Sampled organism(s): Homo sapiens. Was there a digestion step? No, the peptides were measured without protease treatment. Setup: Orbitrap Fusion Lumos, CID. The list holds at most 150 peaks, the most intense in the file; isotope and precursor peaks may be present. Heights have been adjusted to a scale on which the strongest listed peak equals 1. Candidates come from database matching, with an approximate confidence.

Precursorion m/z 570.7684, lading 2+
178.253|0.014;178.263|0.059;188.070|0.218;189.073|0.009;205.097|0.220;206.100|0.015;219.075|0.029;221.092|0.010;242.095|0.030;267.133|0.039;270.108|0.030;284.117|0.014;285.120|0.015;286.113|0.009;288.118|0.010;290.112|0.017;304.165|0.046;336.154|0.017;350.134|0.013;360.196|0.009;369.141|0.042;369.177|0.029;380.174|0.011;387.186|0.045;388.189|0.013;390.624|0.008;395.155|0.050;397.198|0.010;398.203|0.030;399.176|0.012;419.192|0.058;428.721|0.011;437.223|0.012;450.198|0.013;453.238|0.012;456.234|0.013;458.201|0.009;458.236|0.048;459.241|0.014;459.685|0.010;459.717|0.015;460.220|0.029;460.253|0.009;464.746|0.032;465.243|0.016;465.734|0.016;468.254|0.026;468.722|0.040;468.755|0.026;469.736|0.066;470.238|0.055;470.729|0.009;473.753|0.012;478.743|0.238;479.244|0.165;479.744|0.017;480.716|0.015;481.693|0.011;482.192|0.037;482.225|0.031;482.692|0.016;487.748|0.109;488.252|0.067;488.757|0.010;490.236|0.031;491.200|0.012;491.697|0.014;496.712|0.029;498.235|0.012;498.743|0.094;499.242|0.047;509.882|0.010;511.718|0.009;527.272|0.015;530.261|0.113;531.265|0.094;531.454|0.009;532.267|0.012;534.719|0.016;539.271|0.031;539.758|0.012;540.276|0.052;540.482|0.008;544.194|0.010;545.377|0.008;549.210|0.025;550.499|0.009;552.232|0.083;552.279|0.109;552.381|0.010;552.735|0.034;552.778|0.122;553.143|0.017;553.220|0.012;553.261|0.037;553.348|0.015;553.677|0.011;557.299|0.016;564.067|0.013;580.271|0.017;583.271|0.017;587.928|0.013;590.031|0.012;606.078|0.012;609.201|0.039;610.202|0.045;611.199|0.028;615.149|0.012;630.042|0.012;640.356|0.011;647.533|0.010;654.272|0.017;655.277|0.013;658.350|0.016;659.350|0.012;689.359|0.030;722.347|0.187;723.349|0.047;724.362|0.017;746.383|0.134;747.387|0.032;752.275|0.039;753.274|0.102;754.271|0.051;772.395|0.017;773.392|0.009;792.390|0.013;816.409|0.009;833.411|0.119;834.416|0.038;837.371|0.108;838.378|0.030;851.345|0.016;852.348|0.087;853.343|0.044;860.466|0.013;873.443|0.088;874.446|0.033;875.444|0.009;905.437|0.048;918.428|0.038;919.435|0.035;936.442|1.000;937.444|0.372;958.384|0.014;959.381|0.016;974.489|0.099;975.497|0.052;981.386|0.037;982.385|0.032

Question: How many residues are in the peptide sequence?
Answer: It contains 11 residues.

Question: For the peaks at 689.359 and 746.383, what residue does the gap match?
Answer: The gap comes to 57.024. The residue that fits is glycine (G), residue mass 57.021.

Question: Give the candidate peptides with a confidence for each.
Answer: GSYSGKAADVW
Match confidence: confident, 99%

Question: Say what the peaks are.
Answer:
mz,ion
936.442,b10
937.444,b10 isotope
205.097,y1
722.347,b8
746.383,y7
833.411,y8
552.279,a6
837.371,b9
498.743,y9++
419.192,y3
395.155,b4
499.242,y9++ isotope
723.349,b8 isotope
304.165,y2
468.722,b10++
834.416,y8 isotope
918.428,b10-H2O
919.435,b10-H2O isotope
747.387,y7 isotope
838.378,b9 isotope
689.359,y6
580.271,b6
290.112,b3-H2O
206.100,y1 isotope
459.717,b10-H2O++
Apparently also in the isolation window: RSVDVTNTTF (2+), giving y2 267.133, b4 458.236, y4 482.225, y5 583.271, b6 658.350, b7 772.395, b8 873.443, b9 974.489